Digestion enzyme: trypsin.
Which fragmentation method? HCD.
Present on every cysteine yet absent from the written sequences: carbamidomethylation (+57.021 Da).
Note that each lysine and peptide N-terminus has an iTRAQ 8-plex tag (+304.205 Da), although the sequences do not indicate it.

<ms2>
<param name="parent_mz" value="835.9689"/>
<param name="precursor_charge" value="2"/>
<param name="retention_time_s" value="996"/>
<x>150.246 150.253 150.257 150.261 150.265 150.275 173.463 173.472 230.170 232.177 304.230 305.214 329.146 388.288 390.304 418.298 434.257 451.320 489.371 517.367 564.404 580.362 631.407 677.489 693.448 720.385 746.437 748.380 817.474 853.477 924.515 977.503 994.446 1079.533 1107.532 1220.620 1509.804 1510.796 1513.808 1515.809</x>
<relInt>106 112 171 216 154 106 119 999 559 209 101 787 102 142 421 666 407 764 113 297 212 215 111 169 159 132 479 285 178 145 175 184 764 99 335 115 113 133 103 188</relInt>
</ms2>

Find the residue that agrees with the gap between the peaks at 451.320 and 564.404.
The match is leucine or isoleucine (L/I): gap 113.084, residue mass 113.084.

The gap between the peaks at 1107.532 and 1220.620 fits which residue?
The spacing comes out at 113.088. That corresponds to leucine or isoleucine (L/I), residue mass 113.084.

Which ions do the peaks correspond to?
451.320 y1 | 564.404 y2 | 677.489 y3 | 434.257 b1 | 748.380 b4 | 994.446 b6 | 1107.532 b7 | 1220.620 b8 | 720.385 a4 | 1079.533 a7 | 305.214 whole tag

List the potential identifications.
1) EQGEMDIIK 95%
Likely also present: LVNDACIEK/2 at m/z 835.47, with 517.367 b2 | 580.362 y2 | 631.407 b3 | 693.448 y3 | 746.437 b4 | 817.474 b5 | 853.477 y4 | 924.515 y5 | 977.503 b6